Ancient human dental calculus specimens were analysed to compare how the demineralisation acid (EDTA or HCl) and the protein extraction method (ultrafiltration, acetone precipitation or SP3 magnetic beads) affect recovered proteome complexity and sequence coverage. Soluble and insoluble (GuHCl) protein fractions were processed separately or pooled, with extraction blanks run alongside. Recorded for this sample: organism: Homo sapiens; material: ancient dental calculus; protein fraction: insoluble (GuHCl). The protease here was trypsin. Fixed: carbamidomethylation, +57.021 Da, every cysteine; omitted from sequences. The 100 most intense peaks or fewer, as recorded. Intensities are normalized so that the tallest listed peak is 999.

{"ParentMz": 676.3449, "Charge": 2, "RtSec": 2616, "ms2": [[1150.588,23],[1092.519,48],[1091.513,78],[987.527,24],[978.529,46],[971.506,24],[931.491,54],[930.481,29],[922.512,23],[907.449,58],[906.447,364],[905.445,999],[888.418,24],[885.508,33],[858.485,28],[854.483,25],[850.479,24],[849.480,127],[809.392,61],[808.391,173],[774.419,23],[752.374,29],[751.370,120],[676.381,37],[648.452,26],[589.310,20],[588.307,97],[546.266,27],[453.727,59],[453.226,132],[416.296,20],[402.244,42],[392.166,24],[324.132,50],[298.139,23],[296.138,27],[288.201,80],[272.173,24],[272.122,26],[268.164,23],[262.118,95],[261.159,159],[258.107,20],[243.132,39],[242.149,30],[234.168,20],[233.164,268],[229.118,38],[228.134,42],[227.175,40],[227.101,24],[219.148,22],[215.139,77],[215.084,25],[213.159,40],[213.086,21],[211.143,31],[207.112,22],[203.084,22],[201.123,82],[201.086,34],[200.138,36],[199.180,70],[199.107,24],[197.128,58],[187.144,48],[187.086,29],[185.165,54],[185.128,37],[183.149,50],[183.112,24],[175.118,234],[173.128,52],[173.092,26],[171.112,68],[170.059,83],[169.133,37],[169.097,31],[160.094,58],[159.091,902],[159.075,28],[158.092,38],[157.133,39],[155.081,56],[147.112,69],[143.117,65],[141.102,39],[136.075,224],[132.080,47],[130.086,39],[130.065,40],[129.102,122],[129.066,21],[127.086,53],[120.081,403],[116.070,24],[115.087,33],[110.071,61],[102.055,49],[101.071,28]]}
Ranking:
#1 FLWPGYGENLR (very strong)
Mods: none
Formula: C65H90N16O16
Theoretical neutral mass: 1350.6721 Da
Error: +2.3 ppm
Matched intensity: 64%
Precursor neutral mass: 1350.675 Da
Order taken from the database: F1-L2, G7-E8
Labelled peaks:
- immonium E, 102.06
- immonium F, 120.08
- int. PG-28, 127.09
- immonium Y, 136.08
- int. PG, 155.08
- y1-17, 158.09
- immonium W, 159.09
- immonium W 13C, 160.09
- y1, 175.12
- int. NL-28, 200.14
- int. NL, 228.13
- a2, 233.16
- a2 13C, 234.17
- b2, 261.16
- y2, 288.20
- y3, 402.24
- y8^2, 453.23
- y8^2 13C, 453.73
- y9^2, 546.27
- y5, 588.31
- y5 13C, 589.31
- y6, 751.37
- y6 13C, 752.37
- y7, 808.39
- y7 13C, 809.39
- y8-17, 888.42
- y8, 905.45
- y8 13C, 906.45
- y8 13C2, 907.45
- y9, 1091.51
- y9 13C, 1092.52